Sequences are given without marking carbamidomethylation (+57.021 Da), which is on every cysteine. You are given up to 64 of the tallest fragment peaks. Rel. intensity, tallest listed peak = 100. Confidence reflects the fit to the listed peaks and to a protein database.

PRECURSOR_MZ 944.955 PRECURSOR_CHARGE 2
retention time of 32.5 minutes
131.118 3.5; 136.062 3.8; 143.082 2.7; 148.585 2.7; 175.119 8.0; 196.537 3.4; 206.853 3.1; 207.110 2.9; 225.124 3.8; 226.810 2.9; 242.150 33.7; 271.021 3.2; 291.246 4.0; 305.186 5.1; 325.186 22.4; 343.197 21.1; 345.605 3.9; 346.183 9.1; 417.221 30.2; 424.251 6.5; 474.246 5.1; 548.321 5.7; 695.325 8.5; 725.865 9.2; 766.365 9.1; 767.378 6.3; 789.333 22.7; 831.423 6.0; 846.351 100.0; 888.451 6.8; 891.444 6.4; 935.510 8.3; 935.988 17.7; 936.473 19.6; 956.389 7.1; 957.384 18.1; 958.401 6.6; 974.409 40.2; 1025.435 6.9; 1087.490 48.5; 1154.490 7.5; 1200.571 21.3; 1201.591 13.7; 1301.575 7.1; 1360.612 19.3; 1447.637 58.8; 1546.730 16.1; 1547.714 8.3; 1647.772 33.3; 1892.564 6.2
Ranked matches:
1. IQTVSCLLQGPCDAGNR (99%)
Modifications: only the fixed ones
Chemical formula: C76H129N25O27S2
Bond coverage: 12 of 16
Species: Homo sapiens
Order not fixed by the main ion series: I1-Q2, P11-D13, G15-N16
Annotated peaks:
131.118 3.5 ?; 136.062 3.8 ?; 143.082 2.7 ?; 148.585 2.7 ?; 175.119 8.0 y1; 196.537 3.4 ?; 206.853 3.1 ?; 207.110 2.9 ?; 225.124 3.8 b2-NH3; 226.810 2.9 ?; 242.150 33.7 b2; 271.021 3.2 ?; 291.246 4.0 ?; 305.186 5.1 ?; 325.186 22.4 b3-H2O; 343.197 21.1 b3; 345.605 3.9 ?; 346.183 9.1 y3; 417.221 30.2 y4; 424.251 6.5 b4-H2O; 474.246 5.1 ?; 548.321 5.7 ?; 695.325 8.5 ?; 725.865 9.2 ?; 766.365 9.1 ?; 767.378 6.3 ?; 789.333 22.7 y7; 831.423 6.0 ?; 846.351 100.0 y8; 888.451 6.8 ?; 891.444 6.4 ?; 935.510 8.3 ?; 935.988 17.7 ?; 936.473 19.6 ?; 956.389 7.1 y9-H2O; 957.384 18.1 y9-NH3; 958.401 6.6 ?; 974.409 40.2 y9; 1025.435 6.9 ?; 1087.490 48.5 y10; 1154.490 7.5 ?; 1200.571 21.3 y11; 1201.591 13.7 ?; 1301.575 7.1 ?; 1360.612 19.3 y12; 1447.637 58.8 y13; 1546.730 16.1 y14; 1547.714 8.3 ?; 1647.772 33.3 y15; 1892.564 6.2 ?

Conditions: Material from Homo sapiens was analysed. The sample: run type: fraction series; strain: Hep3B; material: cells; health: hepatocellular carcinoma; method: Q Exactive, data-dependent LC-MS/MS; fraction: fraction 12. Fragmentation: HCD.